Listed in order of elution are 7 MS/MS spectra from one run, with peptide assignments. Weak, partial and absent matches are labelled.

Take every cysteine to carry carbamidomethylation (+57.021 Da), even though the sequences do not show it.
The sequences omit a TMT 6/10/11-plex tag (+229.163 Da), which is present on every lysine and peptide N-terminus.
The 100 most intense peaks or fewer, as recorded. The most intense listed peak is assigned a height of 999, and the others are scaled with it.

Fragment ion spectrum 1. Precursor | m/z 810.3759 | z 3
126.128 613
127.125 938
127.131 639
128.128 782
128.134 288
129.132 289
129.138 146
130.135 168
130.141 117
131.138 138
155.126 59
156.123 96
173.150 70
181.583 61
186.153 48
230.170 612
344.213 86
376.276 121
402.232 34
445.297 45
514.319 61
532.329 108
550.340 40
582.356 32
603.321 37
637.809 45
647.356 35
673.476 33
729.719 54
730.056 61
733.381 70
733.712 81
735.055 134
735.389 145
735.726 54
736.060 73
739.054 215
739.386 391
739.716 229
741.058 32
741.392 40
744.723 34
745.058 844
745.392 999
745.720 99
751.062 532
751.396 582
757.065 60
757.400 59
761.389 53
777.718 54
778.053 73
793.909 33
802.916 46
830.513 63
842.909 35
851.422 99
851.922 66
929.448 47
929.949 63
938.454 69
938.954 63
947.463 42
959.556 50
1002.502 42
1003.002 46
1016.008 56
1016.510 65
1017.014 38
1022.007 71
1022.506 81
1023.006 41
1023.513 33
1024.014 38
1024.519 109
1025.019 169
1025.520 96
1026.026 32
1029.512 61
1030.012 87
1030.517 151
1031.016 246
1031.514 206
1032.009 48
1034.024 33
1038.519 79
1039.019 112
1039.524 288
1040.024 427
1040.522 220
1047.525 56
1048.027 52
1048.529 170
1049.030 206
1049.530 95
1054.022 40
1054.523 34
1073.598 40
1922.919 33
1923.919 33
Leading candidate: NKEENCQS(ph)RDSS(ph)K (confidence 80%); alternatively NKEENCQS(ph)RDS(ph)SK (confidence 10%)
The peaks do not settle the modification site.
Precursor neutral mass: 2428.106 Da
Interpreted peaks (best match): 376.276 y1 | 344.213 b1 | 830.513 b3 | 959.556 b4 | 1073.598 b5 | 445.297 y2-H3PO4 | 532.329 y3-H3PO4 | 647.356 y4-H3PO4 | 402.232 y5-H3PO4^2+ | 793.909 b9-H3PO4^2+ | 851.422 b10-H3PO4^2+ | 673.476 a2 | 777.718 precursor-H3PO4^3+ | 230.170 tag ion | 126.128 reporter | 127.125 reporter | 127.131 reporter | 128.128 reporter | 128.134 reporter | 129.132 reporter | 129.138 reporter | 130.135 reporter | 130.141 reporter | 131.138 reporter | 778.053 precursor-H3PO4^3+ 13C | 851.922 b10-H3PO4^2+ 13C

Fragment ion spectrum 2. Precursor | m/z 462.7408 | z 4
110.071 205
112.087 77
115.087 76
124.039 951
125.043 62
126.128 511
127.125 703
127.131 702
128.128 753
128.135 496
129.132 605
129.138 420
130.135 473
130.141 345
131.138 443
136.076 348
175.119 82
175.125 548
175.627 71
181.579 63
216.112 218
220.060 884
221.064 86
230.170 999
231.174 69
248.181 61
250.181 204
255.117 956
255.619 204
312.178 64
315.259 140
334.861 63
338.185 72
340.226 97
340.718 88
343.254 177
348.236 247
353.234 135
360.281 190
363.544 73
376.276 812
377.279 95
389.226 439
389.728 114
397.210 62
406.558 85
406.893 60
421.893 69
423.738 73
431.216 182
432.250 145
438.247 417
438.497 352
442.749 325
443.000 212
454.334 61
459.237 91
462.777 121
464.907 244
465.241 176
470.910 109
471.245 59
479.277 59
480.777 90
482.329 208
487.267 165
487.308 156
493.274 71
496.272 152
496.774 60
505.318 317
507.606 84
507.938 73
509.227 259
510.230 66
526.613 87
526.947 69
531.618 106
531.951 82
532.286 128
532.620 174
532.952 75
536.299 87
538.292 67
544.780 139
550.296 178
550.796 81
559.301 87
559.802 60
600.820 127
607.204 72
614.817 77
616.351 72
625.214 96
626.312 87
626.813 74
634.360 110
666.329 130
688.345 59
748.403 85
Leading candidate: IRYDS(ph)RNEEK (confidence 99%)
PTMs: phosphorylation on S5
Calculated monoisotopic mass: 1846.9344 Da
Share of listed intensity explained: 52%
Cleavages seen: 7 of 9
Precursor neutral mass: 1846.934 Da
Residues whose order the peaks leave open: Y3-D4, S5-R6
Interpreted peaks: 376.276 y1 | 505.318 y2 | 634.360 y3 | 748.403 y4 | 343.254 b1 | 250.181 b2^2+ | 389.226 b4^2+ | 487.308 y2-H2O | 616.351 y3-H2O | 487.267 y6-H3PO4^2+ | 544.780 y7-H3PO4^2+ | 626.312 y8-H3PO4^2+ | 482.329 b2-NH3 | 423.738 b5-H3PO4^2+ | 315.259 a1 | 438.247 precursor-H3PO4^4+ | 112.087 imm R-NH3 | 136.076 imm Y | 230.170 tag ion | 126.128 reporter | 127.125 reporter | 127.131 reporter | 128.128 reporter | 128.135 reporter | 129.132 reporter | 129.138 reporter | 130.135 reporter | 130.141 reporter | 131.138 reporter | 231.174 tag ion 13C | 377.279 y1 13C | 389.728 b4^2+ 13C | 438.497 precursor-H3PO4^4+ 13C | 626.813 y8-H3PO4^2+ 13C

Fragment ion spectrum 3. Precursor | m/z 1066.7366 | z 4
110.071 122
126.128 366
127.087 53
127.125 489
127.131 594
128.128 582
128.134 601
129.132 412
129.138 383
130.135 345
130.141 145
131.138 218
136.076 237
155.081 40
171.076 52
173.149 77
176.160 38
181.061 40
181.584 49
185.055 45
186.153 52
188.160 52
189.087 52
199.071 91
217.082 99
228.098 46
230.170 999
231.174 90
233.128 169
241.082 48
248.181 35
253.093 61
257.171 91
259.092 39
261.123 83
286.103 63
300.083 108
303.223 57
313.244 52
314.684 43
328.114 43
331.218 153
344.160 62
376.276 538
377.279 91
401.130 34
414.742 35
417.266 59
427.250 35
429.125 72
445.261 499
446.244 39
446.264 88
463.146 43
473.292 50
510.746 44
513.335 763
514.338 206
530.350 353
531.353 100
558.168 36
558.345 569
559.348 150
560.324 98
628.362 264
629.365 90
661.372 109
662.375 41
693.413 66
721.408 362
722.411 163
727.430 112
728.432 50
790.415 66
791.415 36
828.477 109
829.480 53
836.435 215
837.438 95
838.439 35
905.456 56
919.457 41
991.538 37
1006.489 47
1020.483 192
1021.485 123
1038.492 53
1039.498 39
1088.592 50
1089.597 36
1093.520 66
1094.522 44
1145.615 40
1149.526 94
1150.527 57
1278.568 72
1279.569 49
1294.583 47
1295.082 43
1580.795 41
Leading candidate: TNIYDS(ph)DEESESSEETSKDPYSSGPYTVDHK (confidence 99%)
PTMs: phosphorylation on S6
Calculated monoisotopic mass: 4262.9149 Da
Share of listed intensity explained: 90%
Cleavages seen: 14 of 30
Precursor neutral mass: 4262.917 Da
Residues whose order the peaks leave open: S6-E8, E9-S23
Interpreted peaks: 376.276 y1 | 513.335 y2 | 257.171 y2^2+ | 628.362 y3 | 314.684 y3^2+ | 727.430 y4 | 828.477 y5 | 414.742 y5^2+ | 991.538 y6 | 1088.592 y7 | 1145.615 y8 | 1006.489 y23^3+ | 331.218 b1 | 445.261 b2 | 558.345 b3 | 721.408 b4 | 836.435 b5 | 427.250 b2-H2O | 905.456 b6-H3PO4 | 1020.483 b7-H3PO4 | 1149.526 b8-H3PO4 | 1278.568 b9-H3PO4 | 303.223 a1 | 417.266 a2 | 530.350 a3 | 693.413 a4 | 127.087 internal GP-CO | 155.081 internal GP | 171.076 internal TS-H2O | 189.087 internal TS | 199.071 internal ES-H2O | 217.082 internal ES | 233.128 internal PY-CO | 241.082 internal EE-H2O | 253.093 internal DH | 259.092 internal EE | 261.123 internal PY | 473.292 internal KD | 560.324 internal SKD | 661.372 internal TSKD | 110.071 imm H | 136.076 imm Y | 230.170 tag ion | 126.128 reporter | 127.125 reporter | 127.131 reporter | 128.128 reporter | 128.134 reporter | 129.132 reporter | 129.138 reporter | 130.135 reporter | 130.141 reporter | 131.138 reporter | 231.174 tag ion 13C | 377.279 y1 13C | 446.264 b2 13C | 514.338 y2 13C | 531.353 a3 13C | 559.348 b3 13C | 629.365 y3 13C | 662.375 internal TSKD 13C | 722.411 b4 13C | 728.432 y4 13C | 829.480 y5 13C | 837.438 b5 13C | 838.439 b5 13C2 | 1021.485 b7-H3PO4 13C | 1089.597 y7 13C | 1150.527 b8-H3PO4 13C | 1279.569 b9-H3PO4 13C

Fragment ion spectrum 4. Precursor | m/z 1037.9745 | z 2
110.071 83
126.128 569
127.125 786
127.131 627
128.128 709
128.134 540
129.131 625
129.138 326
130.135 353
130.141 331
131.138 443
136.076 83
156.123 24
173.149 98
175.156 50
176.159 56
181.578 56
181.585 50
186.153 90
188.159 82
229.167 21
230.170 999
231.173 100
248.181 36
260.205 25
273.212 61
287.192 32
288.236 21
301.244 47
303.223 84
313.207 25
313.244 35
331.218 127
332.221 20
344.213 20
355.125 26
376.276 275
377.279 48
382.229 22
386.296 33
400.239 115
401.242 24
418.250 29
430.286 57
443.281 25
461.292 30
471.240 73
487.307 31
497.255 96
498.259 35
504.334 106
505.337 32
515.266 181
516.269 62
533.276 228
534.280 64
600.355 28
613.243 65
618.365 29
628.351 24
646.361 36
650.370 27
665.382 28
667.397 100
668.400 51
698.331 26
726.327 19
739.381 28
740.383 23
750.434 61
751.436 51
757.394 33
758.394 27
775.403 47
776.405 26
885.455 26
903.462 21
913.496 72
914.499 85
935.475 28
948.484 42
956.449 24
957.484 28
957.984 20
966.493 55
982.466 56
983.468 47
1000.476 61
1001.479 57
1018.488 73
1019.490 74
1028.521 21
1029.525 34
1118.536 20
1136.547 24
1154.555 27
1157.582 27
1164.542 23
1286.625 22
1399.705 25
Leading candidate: TSDIEQDY(ph)M(ox)YQK (confidence 70%); alternatively TS(ph)DIEQDYM(ox)YQK (confidence 25%)
The peaks do not settle the modification site.
Precursor neutral mass: 2073.934 Da
Interpreted peaks (best match): 376.276 y1 | 504.334 y2 | 667.397 y3 | 331.218 b1 | 418.250 b2 | 533.276 b3 | 646.361 b4 | 775.403 b5 | 903.462 b6 | 1018.488 b7 | 487.307 y2-NH3 | 650.370 y3-NH3 | 750.434 y4-CH4SO | 400.239 b2-H2O | 515.266 b3-H2O | 628.351 b4-H2O | 757.394 b5-H2O | 885.455 b6-H2O | 1000.476 b7-H2O | 303.223 a1 | 618.365 a4 | 136.076 imm Y | 230.170 tag ion | 126.128 reporter | 127.125 reporter | 127.131 reporter | 128.128 reporter | 128.134 reporter | 129.131 reporter | 129.138 reporter | 130.135 reporter | 130.141 reporter | 131.138 reporter | 231.173 tag ion 13C | 332.221 b1 13C | 377.279 y1 13C | 401.242 b2-H2O 13C | 505.337 y2 13C | 516.269 b3-H2O 13C | 534.280 b3 13C | 668.400 y3 13C | 751.436 y4-CH4SO 13C | 758.394 b5-H2O 13C | 776.405 b5 13C | 1001.479 b7-H2O 13C | 1019.490 b7 13C

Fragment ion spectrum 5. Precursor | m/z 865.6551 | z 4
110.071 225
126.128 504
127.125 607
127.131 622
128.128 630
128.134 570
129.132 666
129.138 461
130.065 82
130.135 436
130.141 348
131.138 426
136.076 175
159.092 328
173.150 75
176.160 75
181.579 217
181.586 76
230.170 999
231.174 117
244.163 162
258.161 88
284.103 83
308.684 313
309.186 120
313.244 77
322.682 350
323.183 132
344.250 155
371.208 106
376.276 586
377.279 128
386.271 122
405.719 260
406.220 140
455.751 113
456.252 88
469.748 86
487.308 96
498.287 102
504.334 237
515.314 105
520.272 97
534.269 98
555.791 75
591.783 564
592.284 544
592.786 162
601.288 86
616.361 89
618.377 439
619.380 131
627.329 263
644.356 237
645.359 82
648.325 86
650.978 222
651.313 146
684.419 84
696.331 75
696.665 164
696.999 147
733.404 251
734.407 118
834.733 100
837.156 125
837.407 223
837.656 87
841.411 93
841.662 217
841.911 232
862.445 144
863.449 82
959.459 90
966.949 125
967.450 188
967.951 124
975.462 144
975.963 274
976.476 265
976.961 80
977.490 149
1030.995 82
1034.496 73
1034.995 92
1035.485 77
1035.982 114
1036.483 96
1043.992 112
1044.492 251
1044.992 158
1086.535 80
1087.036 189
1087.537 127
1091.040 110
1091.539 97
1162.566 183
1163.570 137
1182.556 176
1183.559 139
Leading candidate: REEPS(ph)QEDLYGYRDHIWNEDNQK (confidence 99%)
PTMs: phosphorylation on S5
Calculated monoisotopic mass: 3458.5934 Da
Share of listed intensity explained: 71%
Cleavages seen: 10 of 22
Precursor neutral mass: 3458.591 Da
Residues whose order the peaks leave open: S5-I16, W17-N18
Interpreted peaks: 376.276 y1 | 504.334 y2 | 618.377 y3 | 733.404 y4 | 862.445 y5 | 1162.566 y7 | 386.271 b1 | 515.314 b2 | 258.161 b2^2+ | 644.356 b3 | 322.682 b3^2+ | 371.208 b4^2+ | 487.308 y2-NH3 | 959.459 y6-NH3 | 498.287 b2-NH3 | 627.329 b3-NH3 | 405.719 b5-H3PO4^2+ | 469.748 b6-H3PO4^2+ | 534.269 b7-H3PO4^2+ | 1182.556 b8-H3PO4 | 591.783 b8-H3PO4^2+ | 648.325 b9-H3PO4^2+ | 975.462 b14-H3PO4^2+ | 1043.992 b15-H3PO4^2+ | 616.361 a3 | 110.071 imm H | 136.076 imm Y | 159.092 imm W | 230.170 tag ion | 126.128 reporter | 127.125 reporter | 127.131 reporter | 128.128 reporter | 128.134 reporter | 129.132 reporter | 129.138 reporter | 130.135 reporter | 130.141 reporter | 131.138 reporter | 231.174 tag ion 13C | 323.183 b3^2+ 13C | 377.279 y1 13C | 406.220 b5-H3PO4^2+ 13C | 592.284 b8-H3PO4^2+ 13C | 592.786 b8-H3PO4^2+ 13C2 | 619.380 y3 13C | 645.359 b3 13C | 734.407 y4 13C | 863.449 y5 13C | 975.963 b14-H3PO4^2+ 13C | 1044.492 b15-H3PO4^2+ 13C | 1044.992 b15-H3PO4^2+ 13C2 | 1163.570 y7 13C | 1183.559 b8-H3PO4 13C

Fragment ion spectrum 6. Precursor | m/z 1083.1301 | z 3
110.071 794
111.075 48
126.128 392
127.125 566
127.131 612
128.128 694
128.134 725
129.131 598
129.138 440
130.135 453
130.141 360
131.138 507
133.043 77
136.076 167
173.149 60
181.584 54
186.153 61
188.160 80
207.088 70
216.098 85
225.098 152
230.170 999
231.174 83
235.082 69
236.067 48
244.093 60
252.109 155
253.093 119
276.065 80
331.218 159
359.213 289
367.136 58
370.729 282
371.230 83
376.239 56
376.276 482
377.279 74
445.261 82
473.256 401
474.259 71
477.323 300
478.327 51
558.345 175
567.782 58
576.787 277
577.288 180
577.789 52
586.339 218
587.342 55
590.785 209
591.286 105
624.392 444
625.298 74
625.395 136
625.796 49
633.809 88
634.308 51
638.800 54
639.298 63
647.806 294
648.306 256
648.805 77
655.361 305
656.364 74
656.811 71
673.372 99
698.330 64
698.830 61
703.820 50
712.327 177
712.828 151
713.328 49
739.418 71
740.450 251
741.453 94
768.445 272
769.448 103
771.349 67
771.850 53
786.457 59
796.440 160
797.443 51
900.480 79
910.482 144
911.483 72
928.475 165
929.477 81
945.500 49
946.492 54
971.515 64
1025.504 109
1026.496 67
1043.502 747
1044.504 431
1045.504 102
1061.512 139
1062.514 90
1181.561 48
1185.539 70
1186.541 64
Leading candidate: ENLSLCDHNEY(ph)TNYCDNGDFTK (confidence 50%); alternatively ENLSLCDHNEYT(ph)NYCDNGDFTK (confidence 35%); alternatively ENLS(ph)LCDHNEYTNYCDNGDFTK (confidence 5%)
The peaks do not settle the modification site.
Precursor neutral mass: 3246.368 Da
Interpreted peaks (best match): 376.276 y1 | 477.323 y2 | 624.392 y3 | 739.418 y4 | 796.440 y5 | 910.482 y6 | 1025.504 y7 | 1185.539 y8 | 359.213 b1 | 473.256 b2 | 586.339 b3 | 673.372 b4 | 786.457 b5 | 946.492 b6 | 1061.512 b7 | 656.811 b9^2+ | 655.361 b4-H2O | 768.445 b5-H2O | 928.475 b6-H2O | 1043.502 b7-H2O | 590.785 b8-H2O^2+ | 647.806 b9-H2O^2+ | 712.327 b10-H2O^2+ | 331.218 a1 | 445.261 a2 | 558.345 a3 | 216.098 internal TN | 225.098 internal DH-CO | 244.093 internal NE | 252.109 internal HN | 253.093 internal DH | 276.065 internal CD | 367.136 internal DHN | 110.071 imm H | 133.043 imm C(cam) | 136.076 imm Y | 230.170 tag ion | 126.128 reporter | 127.125 reporter | 127.131 reporter | 128.128 reporter | 128.134 reporter | 129.131 reporter | 129.138 reporter | 130.135 reporter | 130.141 reporter | 131.138 reporter | 111.075 imm H 13C | 231.174 tag ion 13C | 377.279 y1 13C | 474.259 b2 13C | 478.327 y2 13C | 587.342 b3 13C | 591.286 b8-H2O^2+ 13C | 625.395 y3 13C | 648.306 b9-H2O^2+ 13C | 648.805 b9-H2O^2+ 13C2 | 656.364 b4-H2O 13C | 712.828 b10-H2O^2+ 13C | 713.328 b10-H2O^2+ 13C2 | 769.448 b5-H2O 13C | 797.443 y5 13C | 911.483 y6 13C | 929.477 b6-H2O 13C | 1044.504 b7-H2O 13C | 1045.504 b7-H2O 13C2 | 1062.514 b7 13C | 1186.541 y8 13C

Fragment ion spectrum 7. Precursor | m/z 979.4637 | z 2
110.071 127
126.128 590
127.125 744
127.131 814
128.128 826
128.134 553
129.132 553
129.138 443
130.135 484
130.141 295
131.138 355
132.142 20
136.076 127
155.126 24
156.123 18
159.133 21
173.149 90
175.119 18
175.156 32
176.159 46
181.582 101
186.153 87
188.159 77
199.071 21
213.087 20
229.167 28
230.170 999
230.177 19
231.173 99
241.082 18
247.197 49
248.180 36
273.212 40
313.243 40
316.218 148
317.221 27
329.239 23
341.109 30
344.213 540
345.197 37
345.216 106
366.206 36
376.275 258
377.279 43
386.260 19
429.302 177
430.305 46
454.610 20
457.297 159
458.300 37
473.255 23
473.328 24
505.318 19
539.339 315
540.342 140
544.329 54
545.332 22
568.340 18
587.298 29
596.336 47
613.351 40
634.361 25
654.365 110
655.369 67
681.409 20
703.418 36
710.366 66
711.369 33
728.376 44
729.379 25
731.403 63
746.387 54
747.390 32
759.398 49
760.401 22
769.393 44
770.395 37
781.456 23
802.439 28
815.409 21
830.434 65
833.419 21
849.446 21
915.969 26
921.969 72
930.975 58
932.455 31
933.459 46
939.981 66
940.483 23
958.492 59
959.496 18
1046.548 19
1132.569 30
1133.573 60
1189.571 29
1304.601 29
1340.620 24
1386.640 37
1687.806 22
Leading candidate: NISS(ph)DSLYDDYK (confidence 60%); alternatively NISSDS(ph)LYDDYK (confidence 35%)
The peaks do not settle the modification site.
Precursor neutral mass: 1956.913 Da
Interpreted peaks (best match): 376.275 y1 | 539.339 y2 | 654.365 y3 | 769.393 y4 | 932.455 y5 | 1132.569 y7 | 344.213 b1 | 457.297 b2 | 544.329 b3 | 613.351 b4-H3PO4 | 728.376 b5-H3PO4 | 815.409 b6-H3PO4 | 316.218 a1 | 429.302 a2 | 136.076 imm Y | 230.170 tag ion | 126.128 reporter | 127.125 reporter | 127.131 reporter | 128.128 reporter | 128.134 reporter | 129.132 reporter | 129.138 reporter | 130.135 reporter | 130.141 reporter | 131.138 reporter | 132.142 reporter 13C | 231.173 tag ion 13C | 317.221 a1 13C | 345.216 b1 13C | 377.279 y1 13C | 430.305 a2 13C | 458.300 b2 13C | 540.342 y2 13C | 545.332 b3 13C | 655.369 y3 13C | 729.379 b5-H3PO4 13C | 770.395 y4 13C

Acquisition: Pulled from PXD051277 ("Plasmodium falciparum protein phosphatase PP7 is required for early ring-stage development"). Material from Plasmodium falciparum 3D7 was analysed. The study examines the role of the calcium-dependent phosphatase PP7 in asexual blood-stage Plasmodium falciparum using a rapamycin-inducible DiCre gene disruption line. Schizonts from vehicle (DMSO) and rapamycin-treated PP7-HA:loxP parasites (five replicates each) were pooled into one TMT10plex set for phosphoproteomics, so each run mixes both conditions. Recorded for this sample: strain: 3D7 DiCre PP7-HA:loxP; material: schizonts (saponin-lysed parasite pellet); medium: RPMI 1640 with Albumax II in human erythrocytes; extract: SMOAC phosphopeptide enrichment, basic reversed-phase fractionation; tmt channels: vehicle (DMSO) vs rapamycin-induced PP7 disruption, 5 each; fraction: fraction 4. For digestion, trypsin was used. MS/MS on Orbitrap Eclipse, fragmentation by HCD.